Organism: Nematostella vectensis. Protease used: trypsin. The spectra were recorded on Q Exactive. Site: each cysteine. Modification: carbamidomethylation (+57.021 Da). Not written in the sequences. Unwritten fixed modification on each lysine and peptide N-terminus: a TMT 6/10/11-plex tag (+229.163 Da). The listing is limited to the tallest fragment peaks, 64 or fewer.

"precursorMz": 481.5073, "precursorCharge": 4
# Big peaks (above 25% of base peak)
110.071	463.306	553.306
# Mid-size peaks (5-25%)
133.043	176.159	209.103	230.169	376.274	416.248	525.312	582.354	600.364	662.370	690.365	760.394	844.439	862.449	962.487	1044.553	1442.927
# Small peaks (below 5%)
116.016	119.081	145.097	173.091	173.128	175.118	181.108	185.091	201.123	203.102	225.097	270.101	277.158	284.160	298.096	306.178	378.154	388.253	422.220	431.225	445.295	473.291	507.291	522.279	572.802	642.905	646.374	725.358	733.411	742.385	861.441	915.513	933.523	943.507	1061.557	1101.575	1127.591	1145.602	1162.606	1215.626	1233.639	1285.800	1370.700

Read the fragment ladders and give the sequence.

Precursor record: m/z 481.5073 | charge 4+ | neutral mass 1922.000 Da.

y-ion ladder, read starting at the C-terminus, from H2O plus a proton (19.018):
y1 376.274: +357.256 = K(+229.16)
y2 463.306: +87.032 = S
y3 600.364: +137.058 = H
y4 760.394: +160.030 = C(+57.02)
y5 861.441: +101.047 = T
y6 962.487: +101.046 = T
y7 1061.557: +99.070 = V
y8 1162.606: +101.049 = T
y9 1233.639: +71.033 = A
y10 1370.700: +137.061 = H
Mass difference, last y ion to MH+: 552.31 = a gap, perhaps H + W, after taking off the terminal +229.16

b series, N-terminal residue first, counted from a proton (1.007):
b1 416.248: +415.241 = W with the terminal +229.16
b2 553.306: +137.058 = H
b3 690.365: +137.059 = H
b5 862.449: +172.084 = a gap, perhaps A + T

Match: WHHATVTTCHSK, calculated mass 1921.999 Da.

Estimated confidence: 99%
Peak assignments: 110.071 is imm(H), 133.043 is imm(C(cam)), 145.097 is int. AT-CO, 173.091 is int. AT, 173.128 is int. TV-CO, 181.108 is int. HA-CO, 185.091 is int. TT-H2O, 201.123 is int. TV, 203.102 is int. TT, 209.103 is int. HA, 225.097 is int. HS, 230.169 is intact tag, 270.101 is int. CH-CO, 277.158 is b2++, 298.096 is int. CH, 376.274 is y1, 388.253 is a1, 416.248 is b1, 422.220 is y5-H2O++, 431.225 is y5++, 445.295 is y2-H2O, 463.306 is y2, 522.279 is y7-H2O++, 525.312 is a2, 553.306 is b2, 572.802 is y8-H2O++, 582.354 is y3-H2O, 600.364 is y3, 662.370 is a3, 690.365 is b3, 742.385 is y4-H2O, 760.394 is y4, 844.439 is b5-H2O, 861.441 is y5, 862.449 is b5, 943.507 is b6-H2O, 962.487 is y6, 1044.553 is b7-H2O, 1061.557 is y7, 1145.602 is b8-H2O, 1162.606 is y8, 1215.626 is y9-H2O, 1233.639 is y9, 1370.700 is y10